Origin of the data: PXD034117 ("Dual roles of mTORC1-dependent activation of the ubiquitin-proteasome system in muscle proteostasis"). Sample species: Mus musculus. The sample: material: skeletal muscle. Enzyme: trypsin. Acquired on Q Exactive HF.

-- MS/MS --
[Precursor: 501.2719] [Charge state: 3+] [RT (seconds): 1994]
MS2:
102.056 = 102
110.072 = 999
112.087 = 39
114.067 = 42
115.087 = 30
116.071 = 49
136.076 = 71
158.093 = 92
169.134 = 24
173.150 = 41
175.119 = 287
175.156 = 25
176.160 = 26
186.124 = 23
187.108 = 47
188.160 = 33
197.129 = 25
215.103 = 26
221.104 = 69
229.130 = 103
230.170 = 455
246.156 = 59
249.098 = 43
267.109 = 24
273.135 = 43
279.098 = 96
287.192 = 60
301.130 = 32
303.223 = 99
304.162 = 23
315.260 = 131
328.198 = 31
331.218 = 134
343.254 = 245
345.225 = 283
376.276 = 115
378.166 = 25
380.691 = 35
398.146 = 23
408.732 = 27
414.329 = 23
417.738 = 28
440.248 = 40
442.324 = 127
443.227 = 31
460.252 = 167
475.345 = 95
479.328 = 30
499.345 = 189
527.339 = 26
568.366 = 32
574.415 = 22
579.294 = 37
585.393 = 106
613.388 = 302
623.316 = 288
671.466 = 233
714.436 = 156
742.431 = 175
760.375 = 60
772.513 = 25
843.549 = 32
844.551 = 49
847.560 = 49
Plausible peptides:
#1 [TMT6plex]-IVGNEHYDVAR	99%
Modified residues: a TMT 6/10/11-plex tag on the N-terminus | Mass error: +3.4 ppm | Bond coverage: 10 of 10 | Protein match: ATP synthase F(1) complex catalytic subunit beta, mitochondrial (Atp5f1b, P56480) | Location: 412-422 | Taxon: Mus musculus | Precursor neutral mass: 1500.794 Da
Explained peaks:
immonium E: 102.056
immonium H: 110.072
immonium R-NH3: 112.087
immonium Y: 136.076
y1-NH3: 158.093
y1: 175.119
DV-CO internal: 187.108
DV internal: 215.103
y2-NH3: 229.130
cleaved tag: 230.170
y2: 246.156
EH-H2O internal: 249.098
EH internal: 267.109
HY-CO internal: 273.135
YD internal: 279.098
HY internal: 301.130
a1: 315.260
y3-NH3: 328.198
b1: 343.254
y3: 345.225
YDV internal: 378.166
y6^2: 380.691
a2: 414.329
b6^2: 440.248
b2: 442.324
y4-NH3: 443.227
y4: 460.252
b3: 499.345
b8^2: 579.294
a4: 585.393
b4: 613.388
y5: 623.316
a5: 714.436
b5: 742.431
y6: 760.375